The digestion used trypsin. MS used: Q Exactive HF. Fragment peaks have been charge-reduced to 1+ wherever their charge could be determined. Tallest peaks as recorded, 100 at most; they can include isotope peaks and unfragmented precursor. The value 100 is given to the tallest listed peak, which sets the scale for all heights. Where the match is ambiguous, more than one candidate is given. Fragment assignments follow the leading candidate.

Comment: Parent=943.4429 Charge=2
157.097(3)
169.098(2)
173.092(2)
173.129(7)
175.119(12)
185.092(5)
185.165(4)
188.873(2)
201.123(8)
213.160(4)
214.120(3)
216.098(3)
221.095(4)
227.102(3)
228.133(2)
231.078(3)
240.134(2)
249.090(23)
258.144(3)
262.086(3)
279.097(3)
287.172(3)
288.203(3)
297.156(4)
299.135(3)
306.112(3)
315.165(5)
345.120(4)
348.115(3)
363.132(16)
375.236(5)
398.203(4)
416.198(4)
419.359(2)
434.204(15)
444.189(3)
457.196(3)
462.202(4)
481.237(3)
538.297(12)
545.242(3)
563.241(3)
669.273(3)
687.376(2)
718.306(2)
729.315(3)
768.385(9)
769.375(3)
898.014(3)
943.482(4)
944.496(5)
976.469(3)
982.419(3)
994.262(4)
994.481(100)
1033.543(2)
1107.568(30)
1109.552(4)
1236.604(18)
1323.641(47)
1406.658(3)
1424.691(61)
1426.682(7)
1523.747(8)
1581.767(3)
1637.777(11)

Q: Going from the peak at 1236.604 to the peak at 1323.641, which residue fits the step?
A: A residue mass of 87.032, that of serine (S), matches the observed gap of 87.037.

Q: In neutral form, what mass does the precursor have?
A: A neutral mass of 1884.871 Da follows from (m/z − 1.00728) × 2.

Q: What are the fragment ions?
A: 175.119: y1 +R | 288.203: y2 +L | 375.236: y3 +S | 538.297: y4 +Y | 768.385: y6 +TE | 994.481: y8 +PE | 1107.568: y9 +L | 1236.604: y10 +E | 1323.641: y11 +S | 1424.691: y12 +T | 1523.747: y13 +V | 1637.777: y15 +GG | 249.090: b2 +M(ox)T | 306.112: b3 +G | 363.132: b4 +G | 462.202: b5 +V | 563.241: b6 +T | 976.469: y8-18 | 1406.658: y12-18 | 185.092: b2-64 | 231.078: b2-18 | 299.135: b4-64 | 345.120: b4-18 | 398.203: b5-64 | 444.189: b5-18 | 545.242: b6-18 | 221.095: a2 | 434.204: a5 | 157.097: GV internal | 173.129: VT-28 internal | 201.123: VT internal | 214.120: GGV internal | 216.098: TGG internal | 227.102: PE internal | 240.134: GVT-18 internal | 258.144: GVT internal | 315.165: TGGV internal

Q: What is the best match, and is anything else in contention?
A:
#1 M(ox)TGGVTSELPETEYSLR (very strong)

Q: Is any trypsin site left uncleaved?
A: Missed sites: 0.

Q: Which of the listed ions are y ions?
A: y1, y2, y3, y4, y6, y8, y9, y10, y11, y12, y13 and y15.

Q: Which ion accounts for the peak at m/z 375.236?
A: m/z: 375.236 | Ion: y3 | Description: the last 3 residues (SLR), charge 1+

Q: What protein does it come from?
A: MORC family CW-type zinc finger protein 4 (MORC4, Q8TE76), residues 253 to 269.